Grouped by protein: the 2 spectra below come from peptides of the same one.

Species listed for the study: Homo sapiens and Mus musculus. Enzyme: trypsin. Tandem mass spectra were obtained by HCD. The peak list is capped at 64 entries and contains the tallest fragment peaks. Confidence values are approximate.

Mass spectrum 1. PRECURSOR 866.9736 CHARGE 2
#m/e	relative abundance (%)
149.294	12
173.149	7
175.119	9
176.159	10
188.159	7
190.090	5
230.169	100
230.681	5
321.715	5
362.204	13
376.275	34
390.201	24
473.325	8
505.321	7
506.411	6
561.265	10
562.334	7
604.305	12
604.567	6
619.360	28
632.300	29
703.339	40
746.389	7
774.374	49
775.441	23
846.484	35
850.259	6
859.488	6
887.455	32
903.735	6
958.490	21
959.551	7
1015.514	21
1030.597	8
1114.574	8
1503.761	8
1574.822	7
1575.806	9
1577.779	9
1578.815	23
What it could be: {"(tmt)-C(cam)GGGAAAIAGVGGEK(tmt)": 0.99}
Fragment matches:
230.169  intact tag
362.204  a1
376.275  y1
390.201  b1
505.321  y2
561.265  b4
562.334  y3
604.305  a5
619.360  y4
632.300  b5
703.339  b6
774.374  b7
775.441  y6
846.484  y7
887.455  b8
958.490  b9
1015.514  b10
1030.597  y9
1114.574  b11

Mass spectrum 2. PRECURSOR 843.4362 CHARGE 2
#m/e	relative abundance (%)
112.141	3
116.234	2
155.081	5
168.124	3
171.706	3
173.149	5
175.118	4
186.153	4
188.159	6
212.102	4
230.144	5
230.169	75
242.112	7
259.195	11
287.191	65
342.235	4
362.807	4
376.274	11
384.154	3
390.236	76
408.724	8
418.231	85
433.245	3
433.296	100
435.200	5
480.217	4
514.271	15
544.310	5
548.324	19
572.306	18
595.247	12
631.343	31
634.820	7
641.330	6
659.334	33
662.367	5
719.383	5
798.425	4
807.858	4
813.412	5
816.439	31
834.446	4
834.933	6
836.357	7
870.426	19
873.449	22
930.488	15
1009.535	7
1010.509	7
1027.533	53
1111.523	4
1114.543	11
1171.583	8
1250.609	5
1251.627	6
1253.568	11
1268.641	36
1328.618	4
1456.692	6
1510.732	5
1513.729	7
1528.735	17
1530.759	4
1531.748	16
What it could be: {"(tmt)-GMPGSPGGPGNDGK(tmt)": 0.99}
Fragment matches:
155.081  internal-PG
212.102  internal-PGG
230.169  intact tag
242.112  internal-PGS
259.195  a1
287.191  b1
376.274  y1
390.236  a2
418.231  b2
433.296  y2
480.217  internal-PGGPGN
514.271  y9 2+
544.310  a4
548.324  y3
572.306  b4
631.343  a5
634.820  y12 2+
641.330  b5-H2O
659.334  b5
662.367  y4
719.383  y5
798.425  y6-H2O
813.412  b7
816.439  y6
834.933  prec-NH3 2+
870.426  b8
873.449  y7
930.488  y8
1009.535  y9-H2O
1010.509  y9-NH3
1027.533  y9
1171.583  y11
1250.609  y12-H2O
1251.627  y12-NH3
1253.568  b12
1268.641  y12

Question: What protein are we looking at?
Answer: Collagen alpha-1(III) chain (Col3a1, P08121, Mus musculus).

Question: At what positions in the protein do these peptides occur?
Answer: GMPGSPGGPGNDGK (536-549), CGGGAAAIAGVGGEK (1196-1210).

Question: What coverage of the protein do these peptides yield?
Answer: Of 1464 residues, they cover 29 (2%).